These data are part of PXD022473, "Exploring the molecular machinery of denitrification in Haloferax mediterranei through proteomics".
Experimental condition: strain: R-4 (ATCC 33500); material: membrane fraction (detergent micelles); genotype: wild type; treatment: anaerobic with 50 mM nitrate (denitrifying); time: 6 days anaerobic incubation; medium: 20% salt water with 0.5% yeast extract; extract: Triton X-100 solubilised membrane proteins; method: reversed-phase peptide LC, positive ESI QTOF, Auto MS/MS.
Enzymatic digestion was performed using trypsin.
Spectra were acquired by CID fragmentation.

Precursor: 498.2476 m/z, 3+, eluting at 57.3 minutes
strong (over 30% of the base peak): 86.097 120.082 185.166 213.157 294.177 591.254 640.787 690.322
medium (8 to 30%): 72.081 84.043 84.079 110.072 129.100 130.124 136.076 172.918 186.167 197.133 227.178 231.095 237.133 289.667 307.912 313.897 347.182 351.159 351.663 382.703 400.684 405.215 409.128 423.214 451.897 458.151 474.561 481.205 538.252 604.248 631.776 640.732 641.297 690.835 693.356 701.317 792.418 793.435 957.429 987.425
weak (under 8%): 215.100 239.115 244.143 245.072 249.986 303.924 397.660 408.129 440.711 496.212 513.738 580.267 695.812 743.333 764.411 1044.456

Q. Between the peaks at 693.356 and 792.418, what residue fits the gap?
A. With a residue mass of 99.068, valine (V) matches the gap of 99.062.

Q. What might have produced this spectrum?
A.
- LVVHEDVYDEFK | high

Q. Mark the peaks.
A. 72.081 = imm. V, 84.043 = imm. E-H2O, 84.079 = imm. K-NH3, 86.097 = imm. L/I, 110.072 = imm. H, 120.082 = imm. F, 129.100 = y1-H2O, 136.076 = imm. Y, 185.166 = a2, 213.157 = b2, 215.100 = int DV, 237.133 = int VH, 289.667 = b5^2+, 294.177 = y2, 347.182 = b6^2+, 351.159 = y5^2+, 405.215 = y3-H2O, 423.214 = y3, 481.205 = int VHED, 538.252 = y4, 591.254 = y9^2+, 631.776 = y10-H2O^2+, 640.787 = y10^2+, 690.322 = y11^2+, 693.356 = b6, 701.317 = y5, 792.418 = b7, 1044.456 = y8

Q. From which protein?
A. Aldehyde dehydrogenase (putA, I3R3V2), residues 290 to 301.

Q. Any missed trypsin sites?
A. No, none.